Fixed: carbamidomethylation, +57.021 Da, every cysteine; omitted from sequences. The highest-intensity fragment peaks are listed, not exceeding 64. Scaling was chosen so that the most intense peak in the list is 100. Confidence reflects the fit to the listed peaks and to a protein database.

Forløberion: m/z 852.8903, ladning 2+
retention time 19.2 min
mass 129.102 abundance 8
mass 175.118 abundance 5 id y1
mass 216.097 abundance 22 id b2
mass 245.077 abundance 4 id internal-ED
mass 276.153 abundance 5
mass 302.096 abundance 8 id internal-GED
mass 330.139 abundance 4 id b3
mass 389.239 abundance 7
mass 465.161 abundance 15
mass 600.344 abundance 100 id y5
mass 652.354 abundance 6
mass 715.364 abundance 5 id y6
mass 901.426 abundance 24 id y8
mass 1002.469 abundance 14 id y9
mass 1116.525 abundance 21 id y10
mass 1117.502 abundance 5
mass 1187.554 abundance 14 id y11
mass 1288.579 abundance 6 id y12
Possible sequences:
* TNNSTANTGEDPSLQR	confident
Formula: C66H109N23O30; Theoretical neutral mass: 1703.7711 Da; Intensity explained: 83%; Bond coverage: 10 of 15; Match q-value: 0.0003; Protein: BAR/IMD domain-containing adapter protein 2-like 1 (Baiap2l1, Q9DBJ3); Location: 314-329; Organism: Mus musculus; Observed mass: 1703.766 Da; Order not fixed by the main ion series: T1-N2, G9-E10, P12-Q15

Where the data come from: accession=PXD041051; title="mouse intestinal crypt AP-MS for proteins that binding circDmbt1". The sample material stems from Mus musculus. Sample details: material: intestinal crypt protein extract; treatment: control RNA probe pull-down; extract: biotin RNA probe pull-down eluate. The protease here was trypsin. The measurements used Q Exactive as the mass spectrometer and HCD for fragmentation.